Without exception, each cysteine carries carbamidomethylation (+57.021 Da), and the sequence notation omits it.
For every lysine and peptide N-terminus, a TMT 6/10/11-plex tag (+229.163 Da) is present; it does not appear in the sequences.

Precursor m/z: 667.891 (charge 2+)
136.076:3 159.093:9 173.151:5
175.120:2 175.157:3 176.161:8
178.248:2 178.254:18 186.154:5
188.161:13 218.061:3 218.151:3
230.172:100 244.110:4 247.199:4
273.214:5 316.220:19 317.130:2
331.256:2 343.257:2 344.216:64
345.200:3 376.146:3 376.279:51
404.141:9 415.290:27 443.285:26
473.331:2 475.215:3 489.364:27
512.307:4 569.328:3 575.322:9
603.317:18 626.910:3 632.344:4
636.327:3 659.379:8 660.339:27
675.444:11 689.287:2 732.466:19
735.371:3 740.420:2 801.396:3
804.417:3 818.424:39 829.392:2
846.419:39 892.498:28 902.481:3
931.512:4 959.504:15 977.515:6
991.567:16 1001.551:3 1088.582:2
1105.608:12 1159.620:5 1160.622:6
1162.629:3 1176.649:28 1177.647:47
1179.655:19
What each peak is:
- 159.093: imm. W
- 218.061: internal CG
- 230.172: intact tag
- 244.110: internal GW
- 316.220: a1
- 317.130: internal VCG
- 344.216: b1
- 376.279: y1
- 404.141: internal CGW
- 415.290: a2
- 443.285: b2
- 489.364: y2
- 575.322: a3
- 603.317: b3
- 632.344: a4
- 659.379: prec-NH3²⁺
- 660.339: b4
- 675.444: y3
- 732.466: y4
- 818.424: a5
- 829.392: b5-NH3
- 846.419: b5
- 892.498: y5
- 931.512: a6
- 959.504: b6
- 991.567: y6
Putative peptide: NVCGWIK, 99%
Elemental formula: C55[13C]8H101N13[15N]2O14S
Calculated mass: 1333.7582 Da
Intensity explained: 70%
Bonds covered: 6 of 6
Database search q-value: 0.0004
Order taken from the database: none

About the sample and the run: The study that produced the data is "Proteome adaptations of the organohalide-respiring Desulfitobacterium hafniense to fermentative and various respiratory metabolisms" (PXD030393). The biological source of the sample is Desulfitobacterium hafniense DCB-2. Conditions of this sample: strain: DCB-2; material: cells; extract: OFF-Gel peptide fraction; fraction: 12. The protease here was trypsin. Acquired on Orbitrap Fusion Lumos with HCD.